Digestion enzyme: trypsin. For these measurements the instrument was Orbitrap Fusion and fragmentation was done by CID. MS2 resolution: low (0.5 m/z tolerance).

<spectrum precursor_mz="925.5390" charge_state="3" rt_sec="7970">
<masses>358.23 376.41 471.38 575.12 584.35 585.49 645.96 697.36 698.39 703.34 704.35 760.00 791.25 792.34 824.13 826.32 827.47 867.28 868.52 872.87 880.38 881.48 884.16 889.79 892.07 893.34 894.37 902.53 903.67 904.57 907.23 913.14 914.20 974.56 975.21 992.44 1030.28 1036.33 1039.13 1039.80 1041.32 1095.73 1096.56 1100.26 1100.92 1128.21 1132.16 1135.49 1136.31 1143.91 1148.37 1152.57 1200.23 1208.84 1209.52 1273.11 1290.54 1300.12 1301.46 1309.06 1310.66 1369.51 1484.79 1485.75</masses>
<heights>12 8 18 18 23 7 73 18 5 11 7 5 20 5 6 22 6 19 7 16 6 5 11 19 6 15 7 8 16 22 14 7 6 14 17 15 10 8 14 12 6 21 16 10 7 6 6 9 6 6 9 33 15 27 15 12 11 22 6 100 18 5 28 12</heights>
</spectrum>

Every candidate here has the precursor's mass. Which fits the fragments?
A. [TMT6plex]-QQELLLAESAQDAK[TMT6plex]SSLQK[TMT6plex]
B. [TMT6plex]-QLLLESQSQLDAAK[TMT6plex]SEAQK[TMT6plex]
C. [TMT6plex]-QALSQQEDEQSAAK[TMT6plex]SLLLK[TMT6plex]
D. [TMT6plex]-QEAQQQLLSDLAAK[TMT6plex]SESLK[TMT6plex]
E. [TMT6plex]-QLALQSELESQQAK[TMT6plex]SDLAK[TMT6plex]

B fits best. A count of matched b and y ions gives 11 for A, 31 for B, 8 for C, 12 for D and 6 for E.

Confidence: fairly high, 90%
Fragment ions: b1 or y1-H2O at 358.23, y1 at 376.41, b2 at 471.38, y3 at 575.12, b3 at 584.35, b3 isotope at 585.49, y8²⁺ at 645.96, b4 at 697.36, b4 isotope at 698.39, y9²⁺ at 703.34, y10²⁺ at 760.00, y5 at 791.25, y5 isotope at 792.34, y11²⁺ at 824.13, b5 at 826.32, b5 isotope at 827.47, y12²⁺ at 867.28, y14²⁺ at 975.21, b14²⁺ at 992.44, b15²⁺ at 1036.33, y15²⁺ at 1039.80, b7 at 1041.32, y6 at 1148.37, y17²⁺ at 1152.57, b18²⁺ or y18-H2O²⁺ at 1200.23, y18²⁺ at 1209.52, y8 at 1290.54, b10 at 1369.51, b11 at 1484.79, b11 isotope at 1485.75